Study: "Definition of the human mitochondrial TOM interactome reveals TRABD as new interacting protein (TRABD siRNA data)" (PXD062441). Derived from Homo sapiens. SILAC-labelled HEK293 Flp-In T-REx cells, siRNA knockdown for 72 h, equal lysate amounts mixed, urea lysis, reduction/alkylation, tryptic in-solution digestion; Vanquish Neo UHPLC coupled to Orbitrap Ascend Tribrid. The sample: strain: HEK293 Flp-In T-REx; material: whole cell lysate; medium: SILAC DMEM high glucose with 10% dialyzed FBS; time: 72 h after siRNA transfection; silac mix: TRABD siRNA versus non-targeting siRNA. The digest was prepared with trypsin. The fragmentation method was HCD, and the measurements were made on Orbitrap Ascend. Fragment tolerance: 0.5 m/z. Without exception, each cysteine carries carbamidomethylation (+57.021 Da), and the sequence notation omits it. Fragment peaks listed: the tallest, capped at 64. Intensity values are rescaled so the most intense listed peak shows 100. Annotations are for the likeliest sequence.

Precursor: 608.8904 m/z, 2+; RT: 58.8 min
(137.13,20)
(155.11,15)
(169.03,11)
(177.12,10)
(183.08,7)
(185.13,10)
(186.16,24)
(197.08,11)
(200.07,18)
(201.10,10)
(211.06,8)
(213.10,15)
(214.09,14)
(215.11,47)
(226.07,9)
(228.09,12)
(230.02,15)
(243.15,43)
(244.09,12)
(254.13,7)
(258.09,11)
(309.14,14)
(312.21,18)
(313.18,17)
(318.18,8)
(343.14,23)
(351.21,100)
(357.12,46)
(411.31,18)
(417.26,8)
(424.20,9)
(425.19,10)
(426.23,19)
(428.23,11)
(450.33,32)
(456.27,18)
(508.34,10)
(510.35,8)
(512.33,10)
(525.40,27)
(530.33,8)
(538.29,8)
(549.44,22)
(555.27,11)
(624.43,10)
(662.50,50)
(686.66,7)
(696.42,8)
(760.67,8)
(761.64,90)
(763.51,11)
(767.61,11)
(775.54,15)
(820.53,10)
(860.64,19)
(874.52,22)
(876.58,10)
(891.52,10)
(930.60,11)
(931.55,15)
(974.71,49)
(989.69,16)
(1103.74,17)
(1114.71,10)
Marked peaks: y3 (351.21); y7 (761.64); y6 (662.50); y9 (974.71); a2 (215.11); b3 (357.12); b2 (243.15); y4 (450.33); y5 (549.44); y1-H2O (137.13); y8 (860.64); b4 (456.27); y10 (1103.74); y1 (155.11); a4 (428.23); b7 (767.61); b5 (555.27); b5-NH3 (538.29); y2 (254.13)
Interpretation: IENVVLVVPVK[Label:13C(6)15N(2)], 0.99
PTMs: a heavy SILAC label on K11
Formula: C51[13C]6H101N11[15N]2O15
Backbone bonds with an ion: 10 of 10
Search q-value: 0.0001
Measured neutral mass: 1215.766 Da
Order taken from the database: none